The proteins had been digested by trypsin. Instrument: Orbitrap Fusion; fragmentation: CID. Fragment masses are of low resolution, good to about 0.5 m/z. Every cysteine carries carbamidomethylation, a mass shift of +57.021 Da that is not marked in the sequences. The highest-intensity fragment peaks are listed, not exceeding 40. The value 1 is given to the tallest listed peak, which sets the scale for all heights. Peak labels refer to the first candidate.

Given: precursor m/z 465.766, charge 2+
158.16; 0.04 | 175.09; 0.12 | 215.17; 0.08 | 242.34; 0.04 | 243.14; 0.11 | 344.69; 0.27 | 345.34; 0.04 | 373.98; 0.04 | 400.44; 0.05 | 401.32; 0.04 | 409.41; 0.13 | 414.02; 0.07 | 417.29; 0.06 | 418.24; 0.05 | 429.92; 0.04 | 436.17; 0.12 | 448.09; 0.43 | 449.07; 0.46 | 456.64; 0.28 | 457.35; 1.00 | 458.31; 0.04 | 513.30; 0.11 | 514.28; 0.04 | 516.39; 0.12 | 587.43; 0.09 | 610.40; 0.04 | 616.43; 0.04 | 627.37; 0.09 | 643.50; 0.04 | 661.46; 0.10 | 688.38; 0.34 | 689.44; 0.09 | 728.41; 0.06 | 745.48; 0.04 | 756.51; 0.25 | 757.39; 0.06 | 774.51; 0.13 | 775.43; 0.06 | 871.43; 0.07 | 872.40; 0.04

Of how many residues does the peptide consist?
It has 8 residues.

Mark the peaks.
158.16 y1-NH3
175.09 y1
242.34 a2
456.64 prec-H2O(2+)
513.30 b5
514.28 b5 M+1
610.40 b6-NH3
627.37 b6
643.50 y6-H2O
661.46 y6
728.41 a7
756.51 b7
774.51 y7
775.43 y7 M+1

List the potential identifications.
{"RLSGVNER": 0.99}

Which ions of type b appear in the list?
b5, b6 and b7.

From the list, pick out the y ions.
y1, y6 and y7.

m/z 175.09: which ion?
The signal at m/z 175.09 corresponds to y1, namely the last residue (R), charge 1+.